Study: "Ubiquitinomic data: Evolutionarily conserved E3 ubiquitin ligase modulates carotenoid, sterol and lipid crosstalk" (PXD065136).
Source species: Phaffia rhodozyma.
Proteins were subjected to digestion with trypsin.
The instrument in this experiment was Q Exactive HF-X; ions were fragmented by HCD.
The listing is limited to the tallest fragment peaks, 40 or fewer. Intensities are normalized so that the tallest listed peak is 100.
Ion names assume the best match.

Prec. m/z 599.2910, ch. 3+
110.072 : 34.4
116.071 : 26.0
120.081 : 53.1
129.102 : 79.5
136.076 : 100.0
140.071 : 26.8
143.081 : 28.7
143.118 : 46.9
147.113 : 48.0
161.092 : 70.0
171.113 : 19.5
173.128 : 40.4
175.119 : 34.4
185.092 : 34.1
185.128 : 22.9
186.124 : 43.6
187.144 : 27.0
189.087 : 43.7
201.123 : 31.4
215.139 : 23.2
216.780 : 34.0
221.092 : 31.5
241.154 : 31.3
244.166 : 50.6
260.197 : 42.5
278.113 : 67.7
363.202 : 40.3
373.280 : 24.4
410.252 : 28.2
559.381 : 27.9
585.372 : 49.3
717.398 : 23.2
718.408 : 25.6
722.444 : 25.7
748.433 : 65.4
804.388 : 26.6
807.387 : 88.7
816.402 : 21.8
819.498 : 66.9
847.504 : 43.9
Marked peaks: 147.11 [y1 +K]; 260.20 [y2 +L]; 373.28 [y3 +L]; 187.14 [y3^2]; 559.38 [y5 +SV]; 722.44 [y6 +Y]; 819.50 [y7 +P]; 410.25 [y7^2]; 804.39 [y14^2]; 189.09 [b2 +TS]; 129.10 [y1-H2O]; 161.09 [a2]; 110.07 [imm(H)]; 136.08 [imm(Y)]
Proposed sequence: TSM[Oxidation]SNHTSDPYSVLLK, probable
Modifications: oxidation on M3
Calculated monoisotopic mass: 1794.8458 Da
Precursor error: +3.0 ppm
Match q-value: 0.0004
Protein: Nucleolar GTP-binding protein 2 (A0A0F7SRX9)
Position in protein: 104-119